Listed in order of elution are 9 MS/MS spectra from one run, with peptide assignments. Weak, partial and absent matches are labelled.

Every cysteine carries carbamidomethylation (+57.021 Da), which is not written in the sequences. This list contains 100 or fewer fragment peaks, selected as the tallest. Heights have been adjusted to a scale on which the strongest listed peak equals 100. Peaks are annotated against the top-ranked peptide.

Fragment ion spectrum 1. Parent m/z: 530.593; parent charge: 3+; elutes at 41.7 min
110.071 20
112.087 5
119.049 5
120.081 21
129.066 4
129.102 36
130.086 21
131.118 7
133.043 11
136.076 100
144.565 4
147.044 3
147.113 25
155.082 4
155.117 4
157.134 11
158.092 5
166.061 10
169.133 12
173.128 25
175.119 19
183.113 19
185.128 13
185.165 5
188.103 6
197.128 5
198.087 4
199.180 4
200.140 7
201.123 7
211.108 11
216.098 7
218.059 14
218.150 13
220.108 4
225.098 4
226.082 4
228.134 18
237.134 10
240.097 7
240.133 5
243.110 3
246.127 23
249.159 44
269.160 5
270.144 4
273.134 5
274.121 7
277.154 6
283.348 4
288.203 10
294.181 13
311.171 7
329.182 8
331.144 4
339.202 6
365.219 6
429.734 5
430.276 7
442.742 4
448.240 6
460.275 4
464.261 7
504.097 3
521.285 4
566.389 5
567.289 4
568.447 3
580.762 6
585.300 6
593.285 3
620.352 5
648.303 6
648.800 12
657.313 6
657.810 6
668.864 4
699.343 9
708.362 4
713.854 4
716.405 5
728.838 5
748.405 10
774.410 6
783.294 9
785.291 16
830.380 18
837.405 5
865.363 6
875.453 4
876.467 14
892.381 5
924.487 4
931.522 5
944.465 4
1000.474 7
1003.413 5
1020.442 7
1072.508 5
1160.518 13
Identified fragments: R-NH3 immonium = 112.087; F immonium = 120.081; y(1)-H2O = 129.102; y(1)-NH3 = 130.086; Y immonium = 136.076; y(1) = 147.113; a(2) = 249.159; b(2) = 277.154; y(2) = 294.181; y(9)^2 = 593.285; y(10)-H2O^2 = 648.303; b(10)^2 = 648.800; y(10)^2 = 657.313; y(10)^2 13C = 657.810; y(5) = 708.362; y(11)^2 = 713.854; y(6) = 837.405; b(7)-NH3 = 865.363; y(7) = 1000.474
Match: YLQNAYEREEFK
ID confidence: 0.99
Next best: -
Taxon: Dicentrarchus labrax
Measured neutral mass: 1588.757 Da

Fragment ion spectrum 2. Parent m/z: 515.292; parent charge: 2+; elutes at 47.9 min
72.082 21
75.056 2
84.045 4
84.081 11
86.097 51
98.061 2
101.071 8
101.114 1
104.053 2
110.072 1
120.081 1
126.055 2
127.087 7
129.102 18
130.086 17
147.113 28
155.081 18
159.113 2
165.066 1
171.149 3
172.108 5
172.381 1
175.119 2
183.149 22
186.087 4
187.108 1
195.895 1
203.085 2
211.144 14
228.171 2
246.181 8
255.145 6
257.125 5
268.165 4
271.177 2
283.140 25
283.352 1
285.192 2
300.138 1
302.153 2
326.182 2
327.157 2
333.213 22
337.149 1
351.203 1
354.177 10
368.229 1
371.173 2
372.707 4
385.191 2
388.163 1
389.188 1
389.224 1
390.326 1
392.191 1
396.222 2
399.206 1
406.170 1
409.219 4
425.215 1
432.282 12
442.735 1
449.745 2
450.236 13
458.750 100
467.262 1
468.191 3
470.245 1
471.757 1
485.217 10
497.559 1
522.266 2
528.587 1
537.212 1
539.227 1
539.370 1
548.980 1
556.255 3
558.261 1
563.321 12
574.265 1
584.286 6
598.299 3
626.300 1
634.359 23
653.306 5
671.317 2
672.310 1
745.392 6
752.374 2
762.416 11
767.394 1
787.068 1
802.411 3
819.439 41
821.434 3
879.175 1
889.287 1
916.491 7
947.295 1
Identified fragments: V immonium = 72.082; Q-NH3 immonium = 84.045; K-NH3 immonium = 84.081; L/I immonium = 86.097; Q immonium = 101.071; M immonium = 104.053; int PG-CO = 127.087; y(1)-H2O = 129.102; y(1)-NH3 = 130.086; y(1) = 147.113; int PG = 155.081; int VS-CO = 159.113; a(2) = 183.149; int GQ = 186.087; int VS = 187.108; int AM = 203.085; b(2) = 211.144; y(2)-H2O = 228.171; y(2) = 246.181; int GQA = 257.125; b(3) = 268.165; int PGQ = 283.140; int AMV = 302.153; y(3) = 333.213; int PGQA = 354.177; a(4) = 368.229; y(7)-H2O^2 = 372.707; int GQAM = 388.163; int AMVS = 389.188; b(4) = 396.222; y(4) = 432.282; y(9)-H2O^2 = 449.745; b(5)-NH3 = 450.236; y(9)^2 = 458.750; b(5) = 467.262; int PGQAM = 485.217; y(5) = 563.321; int PGQAMV = 584.286; b(6) = 598.299; y(6) = 634.359; y(7)-NH3 = 745.392; y(7) = 762.416; y(8)-NH3 = 802.411; y(8) = 819.439; y(9) = 916.491
Match: LPGQAMVSVK
ID confidence: 0.99
Next best: -
Measured neutral mass: 1028.569 Da

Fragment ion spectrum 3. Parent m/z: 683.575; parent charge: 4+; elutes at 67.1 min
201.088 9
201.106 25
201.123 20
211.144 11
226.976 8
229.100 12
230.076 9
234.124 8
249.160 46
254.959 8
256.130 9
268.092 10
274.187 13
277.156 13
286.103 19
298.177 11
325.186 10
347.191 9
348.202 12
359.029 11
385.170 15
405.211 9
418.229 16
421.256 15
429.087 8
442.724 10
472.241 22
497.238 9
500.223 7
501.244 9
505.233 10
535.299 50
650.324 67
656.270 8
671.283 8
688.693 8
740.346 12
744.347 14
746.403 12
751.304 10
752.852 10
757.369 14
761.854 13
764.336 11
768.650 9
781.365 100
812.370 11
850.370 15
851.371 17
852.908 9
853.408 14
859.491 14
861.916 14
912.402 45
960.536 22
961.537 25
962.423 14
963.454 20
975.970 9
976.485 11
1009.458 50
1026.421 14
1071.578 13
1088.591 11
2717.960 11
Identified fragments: int PM-CO = 201.106; b(2) = 201.123; int IP = 211.144; int PM = 229.100; int DN = 230.076; y(2) = 274.187; b(3) = 298.177; int PLH = 348.202; y(3) = 421.256; y(8)^2 = 505.233; y(4) = 535.299; y(5) = 650.324; y(6)-NH3 = 764.336; y(6) = 781.365; b(15)-H2O^2 = 852.908; b(15)-NH3^2 = 853.408; b(15)^2 = 861.916; y(7) = 912.402; y(16)-NH3^2 = 962.423; b(17)^2 = 975.970; y(8) = 1009.458
Match: SIPLHNETQRPCTSTPMMDNFVR
ID confidence: 0.90
Next best: -
Taxon: Dicentrarchus labrax
Measured neutral mass: 2730.271 Da
Further peaks fit a co-eluting peptide: YLQTLNTIAAEK, 2+, precursor 682.87. Ions: b(2) = 277.156; y(3) = 347.191; b(3) = 405.211; y(4) = 418.229; y(7) = 746.403; y(8) = 859.491; y(9) = 960.536; y(10) = 1088.591

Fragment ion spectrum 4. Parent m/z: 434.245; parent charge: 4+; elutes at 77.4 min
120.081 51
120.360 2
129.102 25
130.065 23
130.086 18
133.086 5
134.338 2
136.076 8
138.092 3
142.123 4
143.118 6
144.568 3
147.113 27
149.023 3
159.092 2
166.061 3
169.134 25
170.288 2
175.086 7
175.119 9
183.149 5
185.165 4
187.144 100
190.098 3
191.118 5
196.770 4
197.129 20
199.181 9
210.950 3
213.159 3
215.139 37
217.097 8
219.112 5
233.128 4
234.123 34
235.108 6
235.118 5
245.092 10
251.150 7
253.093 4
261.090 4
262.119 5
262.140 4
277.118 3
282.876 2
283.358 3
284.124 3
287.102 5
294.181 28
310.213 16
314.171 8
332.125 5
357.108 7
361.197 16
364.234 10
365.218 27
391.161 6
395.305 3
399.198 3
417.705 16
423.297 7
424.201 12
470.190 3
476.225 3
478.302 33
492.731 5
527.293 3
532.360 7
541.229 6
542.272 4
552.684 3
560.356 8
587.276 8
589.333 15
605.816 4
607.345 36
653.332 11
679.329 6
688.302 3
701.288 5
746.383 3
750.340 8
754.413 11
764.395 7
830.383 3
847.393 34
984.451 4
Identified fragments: y(1)-H2O = 129.102; y(1)-NH3 = 130.086; Y immonium = 136.076; y(1) = 147.113; a(2) = 187.144; b(2)-H2O = 197.129; b(2) = 215.139; y(2) = 262.140; b(3)-H2O = 310.213; int LLH = 364.234; y(3) = 399.198; int LLPV = 423.297; y(7)^2 = 424.201; y(8)^2 = 492.731; int PVLLH = 560.356; y(5) = 587.276; y(10)^2 = 605.816; int PYSTHD = 701.288; y(6) = 750.340; y(7) = 847.393; y(8) = 984.451
Match: TLLPVLLHPYSTHDK
ID confidence: 0.99
Next best: -
Taxon: Dicentrarchus labrax
Measured neutral mass: 1732.951 Da

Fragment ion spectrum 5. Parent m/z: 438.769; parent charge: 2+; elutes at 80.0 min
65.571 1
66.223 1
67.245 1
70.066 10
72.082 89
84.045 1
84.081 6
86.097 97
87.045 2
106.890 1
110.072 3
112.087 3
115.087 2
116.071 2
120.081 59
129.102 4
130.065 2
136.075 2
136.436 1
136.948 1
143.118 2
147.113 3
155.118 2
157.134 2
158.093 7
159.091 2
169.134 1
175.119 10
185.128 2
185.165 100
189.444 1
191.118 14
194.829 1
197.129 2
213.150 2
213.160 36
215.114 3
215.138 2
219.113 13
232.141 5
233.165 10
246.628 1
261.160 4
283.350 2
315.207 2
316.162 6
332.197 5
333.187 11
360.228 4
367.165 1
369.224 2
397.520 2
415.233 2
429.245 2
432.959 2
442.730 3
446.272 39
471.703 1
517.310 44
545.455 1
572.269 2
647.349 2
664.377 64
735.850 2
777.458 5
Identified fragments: V immonium = 72.082; L/I immonium = 86.097; R-NH3 immonium = 112.087; F immonium = 120.081; int AL-CO = 157.134; y(1)-NH3 = 158.093; y(1) = 175.119; int AL = 185.128; a(2) = 185.165; int FA-CO = 191.118; int LT-H2O = 197.129; b(2) = 213.160; y(2)-NH3 = 215.114; int LT = 215.138; int FA = 219.113; y(2) = 232.141; int LF-CO = 233.165; int LF = 261.160; y(3)-NH3 = 316.162; int LFA = 332.197; y(3) = 333.187; b(3) = 360.228; y(4)-NH3 = 429.245; y(4) = 446.272; y(5) = 517.310; y(6)-NH3 = 647.349; y(6) = 664.377; y(7) = 777.458
Match: VLFALTGR
ID confidence: 0.99
Next best: -
Taxon: Dicentrarchus labrax
Measured neutral mass: 875.523 Da

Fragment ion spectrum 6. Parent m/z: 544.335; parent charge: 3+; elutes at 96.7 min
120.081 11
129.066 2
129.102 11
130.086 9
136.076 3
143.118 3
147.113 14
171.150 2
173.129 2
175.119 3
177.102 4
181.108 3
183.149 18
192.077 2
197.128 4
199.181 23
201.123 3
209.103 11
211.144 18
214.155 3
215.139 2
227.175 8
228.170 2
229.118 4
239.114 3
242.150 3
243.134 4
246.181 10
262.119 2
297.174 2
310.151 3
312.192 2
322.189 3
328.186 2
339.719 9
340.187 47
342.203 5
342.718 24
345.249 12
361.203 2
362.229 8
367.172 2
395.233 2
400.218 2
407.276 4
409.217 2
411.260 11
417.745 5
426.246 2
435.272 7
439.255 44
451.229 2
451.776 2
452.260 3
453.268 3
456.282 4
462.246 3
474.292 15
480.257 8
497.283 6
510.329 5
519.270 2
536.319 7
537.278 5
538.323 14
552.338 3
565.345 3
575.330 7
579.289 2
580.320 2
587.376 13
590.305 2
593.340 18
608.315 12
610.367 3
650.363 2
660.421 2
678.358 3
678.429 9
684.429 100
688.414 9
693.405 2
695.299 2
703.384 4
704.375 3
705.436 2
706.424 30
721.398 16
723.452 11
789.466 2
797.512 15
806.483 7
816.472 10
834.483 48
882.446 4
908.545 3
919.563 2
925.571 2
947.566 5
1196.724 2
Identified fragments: y(1)-H2O = 129.102; y(1)-NH3 = 130.086; y(1) = 147.113; y(3)^2 = 173.129; int AH-CO = 181.108; int LP-CO = 183.149; a(2) = 199.181; int EV-CO = 201.123; int AH = 209.103; int LP = 211.144; int LQ-CO = 214.155; int LE-CO = 215.139; b(2) = 227.175; y(2)-H2O = 228.170; int EV = 229.118; int HT = 239.114; int LQ = 242.150; int LE = 243.134; y(2) = 246.181; b(6)^2 = 297.174; int AHT = 310.151; int LAH = 322.189; int EVV = 328.186; int PLE = 340.187; int LEV = 342.203; y(6)^2 = 342.718; y(3) = 345.249; int AHTG = 367.172; int TGLQ = 400.218; a(4) = 407.276; int HTGL = 409.217; b(8)^2 = 417.745; b(4) = 435.272; int PLEV = 439.255; int LPLE = 453.268; y(4)-H2O = 456.282; y(4) = 474.292; b(5) = 536.319; int PLEVV = 538.323; a(6) = 565.345; b(6)-H2O = 575.330; y(5) = 587.376; b(6) = 593.340; a(7) = 678.429; y(6) = 684.429; b(7)-H2O = 688.414; b(13)^2 = 693.405; b(7) = 706.424; y(7) = 797.512; a(8) = 806.483; b(8)-H2O = 816.472; b(8) = 834.483; y(8)-NH3 = 908.545; y(8) = 925.571; b(9) = 947.566; y(11) = 1196.724
Match: LLAHTGLQLPLEVVK
ID confidence: 0.99
Next best: -
Taxon: Dicentrarchus labrax
Measured neutral mass: 1629.983 Da

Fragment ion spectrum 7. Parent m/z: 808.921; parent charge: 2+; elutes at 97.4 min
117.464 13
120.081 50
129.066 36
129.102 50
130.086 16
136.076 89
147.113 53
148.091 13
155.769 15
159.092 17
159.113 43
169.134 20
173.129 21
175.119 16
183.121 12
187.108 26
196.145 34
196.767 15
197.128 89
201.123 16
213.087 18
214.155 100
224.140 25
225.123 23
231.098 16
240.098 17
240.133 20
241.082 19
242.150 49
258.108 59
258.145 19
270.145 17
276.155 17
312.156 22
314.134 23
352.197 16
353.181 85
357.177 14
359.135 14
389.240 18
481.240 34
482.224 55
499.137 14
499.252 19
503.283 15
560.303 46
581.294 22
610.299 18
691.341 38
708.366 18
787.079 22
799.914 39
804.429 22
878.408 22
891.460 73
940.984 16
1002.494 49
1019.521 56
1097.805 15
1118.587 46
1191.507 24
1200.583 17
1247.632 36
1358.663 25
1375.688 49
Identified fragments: y(1)-H2O = 129.102; y(1)-NH3 = 130.086; y(1) = 147.113; int SL-CO = 173.129; int SL = 201.123; a(2) = 214.155; b(2)-H2O = 224.140; b(2)-NH3 = 225.123; int QE-H2O = 240.098; b(2) = 242.150; int QE = 258.108; y(2)-H2O = 258.145; y(2) = 276.155; b(3)-H2O = 352.197; b(3)-NH3 = 353.181; int QEV = 357.177; y(3) = 389.240; b(4)-H2O = 481.240; b(4)-NH3 = 482.224; b(4) = 499.252; y(4) = 503.283; y(5) = 560.303; b(5)-NH3 = 581.294; y(6) = 691.341; b(6)-H2O = 708.366; p-H2O^2 = 799.914; y(7) = 804.429; y(8) = 891.460; y(9)-NH3 = 1002.494; y(9) = 1019.521; y(10) = 1118.587; y(11) = 1247.632; y(12)-NH3 = 1358.663; y(12) = 1375.688
Match: QIQEVQSLMGNLEK
ID confidence: 0.99
Next best: -
Taxon: Dicentrarchus labrax
Measured neutral mass: 1615.827 Da

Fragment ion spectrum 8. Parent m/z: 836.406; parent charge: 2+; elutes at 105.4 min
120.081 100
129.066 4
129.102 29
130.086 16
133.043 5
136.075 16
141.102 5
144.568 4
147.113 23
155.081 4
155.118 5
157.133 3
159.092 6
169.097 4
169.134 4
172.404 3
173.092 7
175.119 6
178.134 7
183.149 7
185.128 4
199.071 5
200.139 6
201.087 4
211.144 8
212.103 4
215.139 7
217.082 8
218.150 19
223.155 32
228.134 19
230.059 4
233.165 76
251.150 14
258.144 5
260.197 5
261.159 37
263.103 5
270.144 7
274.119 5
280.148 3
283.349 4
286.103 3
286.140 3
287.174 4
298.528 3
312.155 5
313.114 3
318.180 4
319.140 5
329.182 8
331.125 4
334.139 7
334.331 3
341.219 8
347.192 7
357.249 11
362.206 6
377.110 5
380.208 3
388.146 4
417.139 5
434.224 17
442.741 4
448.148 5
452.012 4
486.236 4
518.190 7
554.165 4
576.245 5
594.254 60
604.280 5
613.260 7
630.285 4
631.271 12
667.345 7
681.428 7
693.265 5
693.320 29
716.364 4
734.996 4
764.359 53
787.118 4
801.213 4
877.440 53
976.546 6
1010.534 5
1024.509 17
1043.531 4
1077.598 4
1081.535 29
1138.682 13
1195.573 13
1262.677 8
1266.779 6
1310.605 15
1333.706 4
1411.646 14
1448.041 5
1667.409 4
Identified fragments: F immonium = 120.081; y(1)-H2O = 129.102; y(1)-NH3 = 130.086; C(cam) immonium = 133.043; y(1) = 147.113; int LA-CO = 157.133; int EA-CO = 173.092; int LA = 185.128; int TD-H2O = 199.071; y(2)-H2O = 200.139; int EA = 201.087; int LT = 215.139; int TD = 217.082; y(2) = 218.150; a(2) = 233.165; b(2) = 261.159; int TDN-H2O = 313.114; int GFL = 318.180; int NGF = 319.140; y(3)-H2O = 329.182; int TDN = 331.125; y(3) = 347.192; b(3) = 362.206; int CSE = 377.110; int TDNG = 388.146; y(4) = 434.224; int CSEA = 448.148; y(5)-H2O = 576.245; y(5) = 594.254; b(6)-H2O = 630.285; b(6)-NH3 = 631.271; y(6) = 693.320; y(7) = 764.359; y(8) = 877.440; y(9) = 1024.509; y(10) = 1081.535; y(11) = 1195.573; y(12) = 1310.605; y(13) = 1411.646
Match: FLTDNGFLAVCSEAK
ID confidence: 0.99
Next best: -
Taxon: Dicentrarchus labrax
Measured neutral mass: 1670.797 Da

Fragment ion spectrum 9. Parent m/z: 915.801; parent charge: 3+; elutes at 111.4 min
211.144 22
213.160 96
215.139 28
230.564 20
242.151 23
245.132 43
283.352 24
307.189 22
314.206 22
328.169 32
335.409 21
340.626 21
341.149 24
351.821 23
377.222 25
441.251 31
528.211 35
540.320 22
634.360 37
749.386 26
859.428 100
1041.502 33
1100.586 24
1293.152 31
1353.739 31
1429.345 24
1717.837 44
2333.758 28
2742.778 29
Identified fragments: b(2) = 213.160; y(3) = 377.222; b(5)-H2O = 540.320; y(5) = 634.360; y(6) = 749.386; y(15)^2 = 859.428; y(15) = 1717.837
Match: VLMLTLQNDPPCLETGITDKEMVK
ID confidence: 0.60
Next best: -
Measured neutral mass: 2744.381 Da

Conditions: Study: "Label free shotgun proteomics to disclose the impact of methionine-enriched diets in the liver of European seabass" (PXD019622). The sample material stems from Dicentrarchus labrax. The sample: material: liver; time: 85 days of feeding. Digestion was done with trypsin. The data come from Q Exactive.